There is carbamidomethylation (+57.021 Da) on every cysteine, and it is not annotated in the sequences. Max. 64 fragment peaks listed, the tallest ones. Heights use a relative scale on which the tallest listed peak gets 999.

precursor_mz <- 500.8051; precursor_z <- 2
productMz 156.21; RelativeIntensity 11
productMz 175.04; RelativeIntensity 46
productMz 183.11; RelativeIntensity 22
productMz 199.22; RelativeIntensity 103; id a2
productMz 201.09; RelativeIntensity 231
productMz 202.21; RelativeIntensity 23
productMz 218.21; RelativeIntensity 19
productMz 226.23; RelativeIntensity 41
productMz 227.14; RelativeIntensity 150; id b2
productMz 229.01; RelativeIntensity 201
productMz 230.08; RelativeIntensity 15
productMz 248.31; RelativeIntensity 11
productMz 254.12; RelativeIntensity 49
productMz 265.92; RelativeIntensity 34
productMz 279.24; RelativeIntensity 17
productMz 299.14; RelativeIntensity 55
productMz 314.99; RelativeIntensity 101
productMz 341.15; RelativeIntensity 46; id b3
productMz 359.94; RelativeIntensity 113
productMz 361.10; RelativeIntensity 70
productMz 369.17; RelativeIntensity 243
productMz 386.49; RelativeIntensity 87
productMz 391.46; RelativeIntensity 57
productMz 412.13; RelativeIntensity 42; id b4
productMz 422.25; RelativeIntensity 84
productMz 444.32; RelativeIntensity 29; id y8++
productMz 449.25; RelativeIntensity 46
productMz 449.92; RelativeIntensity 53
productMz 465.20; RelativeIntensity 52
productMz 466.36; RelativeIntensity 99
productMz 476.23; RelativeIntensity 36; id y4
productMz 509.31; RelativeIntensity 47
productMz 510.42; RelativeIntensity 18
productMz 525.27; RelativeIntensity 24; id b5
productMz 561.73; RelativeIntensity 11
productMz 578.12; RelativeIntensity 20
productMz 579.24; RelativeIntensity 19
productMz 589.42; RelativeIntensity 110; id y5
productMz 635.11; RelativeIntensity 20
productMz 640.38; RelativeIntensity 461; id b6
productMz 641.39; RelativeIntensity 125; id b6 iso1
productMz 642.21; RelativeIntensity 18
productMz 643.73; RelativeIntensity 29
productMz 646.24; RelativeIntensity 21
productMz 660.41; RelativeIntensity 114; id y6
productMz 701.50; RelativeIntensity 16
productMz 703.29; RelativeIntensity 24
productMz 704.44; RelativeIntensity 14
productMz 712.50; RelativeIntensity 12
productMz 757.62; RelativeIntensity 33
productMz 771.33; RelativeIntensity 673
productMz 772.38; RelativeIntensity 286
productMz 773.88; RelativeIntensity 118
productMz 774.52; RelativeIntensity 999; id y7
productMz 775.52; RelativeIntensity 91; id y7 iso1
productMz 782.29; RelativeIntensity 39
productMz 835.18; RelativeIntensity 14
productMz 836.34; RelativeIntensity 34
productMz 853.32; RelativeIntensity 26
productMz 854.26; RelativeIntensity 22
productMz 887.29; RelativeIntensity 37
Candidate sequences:
  IINALDLTK [0.50]
  LINALDLTK [0.50]

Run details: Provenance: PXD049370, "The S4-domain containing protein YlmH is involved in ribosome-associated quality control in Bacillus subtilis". This one is from Bacillus subtilis subsp. subtilis str. 168. The sample: strain: 168; material: cells; medium: LB; extract: anti-FLAG affinity pull-down, in-gel tryptic digest. Digestion was done with trypsin. The measurements were made on Q Exactive Plus. Fragment tolerance: 0.5 m/z.